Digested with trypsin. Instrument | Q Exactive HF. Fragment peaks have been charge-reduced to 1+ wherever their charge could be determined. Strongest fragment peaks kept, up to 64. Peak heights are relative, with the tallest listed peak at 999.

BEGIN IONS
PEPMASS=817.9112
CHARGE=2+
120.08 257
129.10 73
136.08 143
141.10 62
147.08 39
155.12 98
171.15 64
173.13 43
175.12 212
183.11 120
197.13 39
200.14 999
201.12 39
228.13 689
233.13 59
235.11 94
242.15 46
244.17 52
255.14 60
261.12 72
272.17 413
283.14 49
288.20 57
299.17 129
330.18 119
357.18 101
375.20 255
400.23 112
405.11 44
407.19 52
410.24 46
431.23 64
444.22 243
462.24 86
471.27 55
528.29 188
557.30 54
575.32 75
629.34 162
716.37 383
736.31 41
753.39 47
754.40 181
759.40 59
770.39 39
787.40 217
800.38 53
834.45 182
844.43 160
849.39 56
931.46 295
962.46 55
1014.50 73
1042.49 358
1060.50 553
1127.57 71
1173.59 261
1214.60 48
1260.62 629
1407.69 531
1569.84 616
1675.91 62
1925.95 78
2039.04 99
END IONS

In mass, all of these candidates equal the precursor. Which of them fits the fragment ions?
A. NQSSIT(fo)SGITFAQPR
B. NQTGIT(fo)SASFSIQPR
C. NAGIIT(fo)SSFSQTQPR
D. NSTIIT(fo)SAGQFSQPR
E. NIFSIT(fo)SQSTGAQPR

Result: E, NIFSIT(fo)SQSTGAQPR.

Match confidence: 0.90
Fragment matches:
  120.08 immonium F
  173.13 internal SI-28
  175.12 y1
  183.11 internal SI-18
  200.14 a2
  201.12 internal SI
  228.13 b2
  235.11 internal FS
  255.14 y2-17
  272.17 y2
  375.20 b3
  400.23 y3
  444.22 b4-18
  462.24 b4
  471.27 y4
  528.29 y5
  575.32 b5
  629.34 y6
  716.37 y7
  844.43 y8
  931.46 y9
  1042.49 y10-18
  1060.50 y10
  1173.59 y11
  1260.62 y12
  1407.69 y13